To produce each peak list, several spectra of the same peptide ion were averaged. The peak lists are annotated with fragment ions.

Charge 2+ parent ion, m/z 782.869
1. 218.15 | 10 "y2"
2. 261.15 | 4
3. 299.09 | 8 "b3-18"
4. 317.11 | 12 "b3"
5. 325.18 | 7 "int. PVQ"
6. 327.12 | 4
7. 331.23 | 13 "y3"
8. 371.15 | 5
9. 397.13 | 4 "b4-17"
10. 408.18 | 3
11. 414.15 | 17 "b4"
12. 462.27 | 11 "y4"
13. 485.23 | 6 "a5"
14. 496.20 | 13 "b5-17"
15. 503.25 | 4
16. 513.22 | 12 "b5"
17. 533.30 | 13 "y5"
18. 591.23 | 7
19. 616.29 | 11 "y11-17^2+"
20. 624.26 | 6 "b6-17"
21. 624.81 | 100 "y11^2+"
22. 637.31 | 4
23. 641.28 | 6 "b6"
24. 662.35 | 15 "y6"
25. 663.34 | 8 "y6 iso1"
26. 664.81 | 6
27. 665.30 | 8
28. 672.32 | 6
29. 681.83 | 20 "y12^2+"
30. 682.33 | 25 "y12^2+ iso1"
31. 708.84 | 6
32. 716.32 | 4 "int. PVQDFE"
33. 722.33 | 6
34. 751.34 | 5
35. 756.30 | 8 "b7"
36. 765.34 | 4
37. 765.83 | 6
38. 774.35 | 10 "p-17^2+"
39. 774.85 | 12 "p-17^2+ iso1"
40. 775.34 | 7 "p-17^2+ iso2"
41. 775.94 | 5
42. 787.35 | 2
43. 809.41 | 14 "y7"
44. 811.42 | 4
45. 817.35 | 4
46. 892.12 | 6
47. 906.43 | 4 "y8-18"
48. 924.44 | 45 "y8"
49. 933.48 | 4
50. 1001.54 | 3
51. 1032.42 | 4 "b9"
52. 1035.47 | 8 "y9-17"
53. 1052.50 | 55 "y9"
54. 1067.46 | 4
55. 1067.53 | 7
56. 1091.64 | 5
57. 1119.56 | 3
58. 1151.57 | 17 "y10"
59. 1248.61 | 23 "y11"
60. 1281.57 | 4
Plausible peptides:
* DSNPVQDFEAMLAK [0.99]
Mods: none | Elemental formula: C67H105N17O24S | Calculated monoisotopic mass: 1563.7239 Da | Intensity explained: 81% | Order taken from the database: D1-S2, A13-K14

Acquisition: Source species: Zea mays. Ion dissociation was performed by CID.